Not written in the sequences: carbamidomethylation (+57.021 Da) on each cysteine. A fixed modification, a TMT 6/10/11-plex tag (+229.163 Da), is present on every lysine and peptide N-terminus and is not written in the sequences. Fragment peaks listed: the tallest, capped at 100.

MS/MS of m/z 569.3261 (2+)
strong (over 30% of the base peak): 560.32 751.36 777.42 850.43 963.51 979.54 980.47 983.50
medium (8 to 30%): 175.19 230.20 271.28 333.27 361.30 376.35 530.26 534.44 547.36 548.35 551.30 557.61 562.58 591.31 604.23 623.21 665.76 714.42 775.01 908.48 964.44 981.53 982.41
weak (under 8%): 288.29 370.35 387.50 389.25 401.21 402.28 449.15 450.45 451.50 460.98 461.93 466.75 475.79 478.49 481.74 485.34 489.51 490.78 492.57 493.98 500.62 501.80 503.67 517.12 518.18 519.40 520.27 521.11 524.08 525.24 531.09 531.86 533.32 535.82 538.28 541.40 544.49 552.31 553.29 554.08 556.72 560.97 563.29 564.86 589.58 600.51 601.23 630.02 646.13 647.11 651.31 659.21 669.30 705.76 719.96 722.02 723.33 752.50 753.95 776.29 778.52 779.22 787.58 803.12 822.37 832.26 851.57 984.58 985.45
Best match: MWGFVLR
How sure: 99%
Next best: none found
Formula: C52[13C]4H85N12[15N]O10S
Calculated mass: 1136.6368 Da
Error: +0.8 ppm
Intensity explained: 44%
Backbone bonds with an ion: 6 of 6
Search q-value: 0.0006
Species: Paratrimastix pyriformis
Order taken from the database: none
Fragment assignments:
m/z 175.19: y1
m/z 288.29: y2
m/z 333.27: a1
m/z 361.30: b1
m/z 530.26: b2-NH3
m/z 534.44: y4
m/z 547.36: b2
m/z 560.32: prec-H2O²⁺
m/z 591.31: y5
m/z 604.23: b3
m/z 751.36: b4
m/z 752.50: b4 isotope
m/z 777.42: y6
m/z 778.52: y6 isotope
m/z 850.43: b5
m/z 851.57: b5 isotope
m/z 963.51: b6
m/z 964.44: b6 isotope

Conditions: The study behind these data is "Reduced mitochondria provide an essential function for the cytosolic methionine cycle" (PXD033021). Source species: Paratrimastix pyriformis. Experimental condition: material: cells; tmt channels: differential centrifugation subcellular fractions (LOPIT). For digestion, trypsin was used. MS/MS on Orbitrap Fusion, fragmentation by CID. Fragment m/z values are accurate only to about 0.5.